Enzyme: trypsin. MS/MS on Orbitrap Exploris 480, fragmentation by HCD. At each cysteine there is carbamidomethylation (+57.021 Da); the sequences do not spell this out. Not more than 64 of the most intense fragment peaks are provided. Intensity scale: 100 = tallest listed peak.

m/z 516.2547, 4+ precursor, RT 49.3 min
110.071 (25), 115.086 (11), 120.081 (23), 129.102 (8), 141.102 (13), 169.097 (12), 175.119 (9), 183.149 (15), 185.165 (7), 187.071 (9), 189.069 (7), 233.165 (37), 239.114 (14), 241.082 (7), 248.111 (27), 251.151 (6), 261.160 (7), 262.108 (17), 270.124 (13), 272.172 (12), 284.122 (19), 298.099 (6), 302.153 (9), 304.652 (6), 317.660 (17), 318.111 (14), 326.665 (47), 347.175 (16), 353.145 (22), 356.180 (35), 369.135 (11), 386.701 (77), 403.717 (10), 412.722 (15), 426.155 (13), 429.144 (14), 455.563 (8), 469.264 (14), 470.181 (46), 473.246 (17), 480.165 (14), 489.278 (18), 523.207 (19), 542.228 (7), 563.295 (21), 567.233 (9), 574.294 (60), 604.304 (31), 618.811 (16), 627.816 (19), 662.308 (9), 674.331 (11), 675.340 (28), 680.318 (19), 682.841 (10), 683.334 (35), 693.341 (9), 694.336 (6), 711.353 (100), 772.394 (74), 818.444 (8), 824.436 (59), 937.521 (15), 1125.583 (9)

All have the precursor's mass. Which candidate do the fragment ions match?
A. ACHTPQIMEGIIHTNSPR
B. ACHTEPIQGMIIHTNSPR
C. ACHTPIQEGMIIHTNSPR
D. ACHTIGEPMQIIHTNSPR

C, sequence ACHTPIQEGMIIHTNSPR. Series b and y, matched ions: 15 for A, 14 for B, 18 for C and 12 for D.

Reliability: 0.99
Annotation:
110.071: imm. H
175.119: y1
187.071: int(EG)
189.069: int(GM)
239.114: int(HT)
251.151: int(IH)
272.172: y2
284.122: b5^2
302.153: int(GMI)
318.111: int(EGM)
347.175: y6-H2O^2
356.180: y6^2
369.135: b3
403.717: y7-H2O^2
412.722: y7^2
469.264: y8^2
470.181: b4
473.246: y4
563.295: y10^2
567.233: b5
574.294: y5
618.811: y11-H2O^2
627.816: y11^2
662.308: b6-H2O
680.318: b6
682.841: y12-H2O^2
683.334: y12-NH3^2
693.341: y6-H2O
711.353: y6
824.436: y7
937.521: y8
1125.583: y10